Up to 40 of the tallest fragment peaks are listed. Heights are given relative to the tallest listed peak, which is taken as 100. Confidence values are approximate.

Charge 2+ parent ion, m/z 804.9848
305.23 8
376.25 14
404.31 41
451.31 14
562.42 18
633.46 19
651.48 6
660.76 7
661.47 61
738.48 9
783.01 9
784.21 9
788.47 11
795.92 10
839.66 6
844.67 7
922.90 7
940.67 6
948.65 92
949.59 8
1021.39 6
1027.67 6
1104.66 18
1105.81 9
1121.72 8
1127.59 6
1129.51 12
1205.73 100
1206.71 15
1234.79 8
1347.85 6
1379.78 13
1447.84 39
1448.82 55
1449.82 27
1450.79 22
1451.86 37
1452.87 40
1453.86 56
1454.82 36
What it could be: {"[TMTpro]-VTGVPLSYLLSR": "99%"}
Mods: a TMTpro tag on the N-terminus
Precursor mass error: -1.3 ppm
Matched intensity: 51%
Cleavages seen: 9 of 11
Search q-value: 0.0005
Protein match: DNA polymerase delta catalytic subunit (POLD1, P28340)
Protein's organism: Homo sapiens
Neutral mass: 1607.955 Da
Order not fixed by the main ion series: P5-L6, S11-R12
Annotated peaks: 376.25 (a1), 404.31 (b1), 562.42 (b3), 633.46 (a4 or y5-18), 651.48 (y5), 661.47 (b4), 738.48 (y6), 795.92 (precursor-18^2+), 940.67 (b7-18), 948.65 (y8), 949.59 (y8 13C), 1104.66 (y10), 1105.81 (y10 13C), 1121.72 (b8), 1205.73 (y11), 1206.71 (y11 13C), 1234.79 (b9), 1347.85 (b10)

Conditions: The material is from Homo sapiens. Experimental condition: strain: HEK293T; material: cell lysate, soluble fraction after heating; treatment: thermal gradient 42-62 °C (PISA); fraction: 3. Proteins were cut into peptides with trypsin. Data were collected with CID fragmentation on Orbitrap Eclipse. Low-resolution MS/MS; allow 0.5 m/z on fragment masses.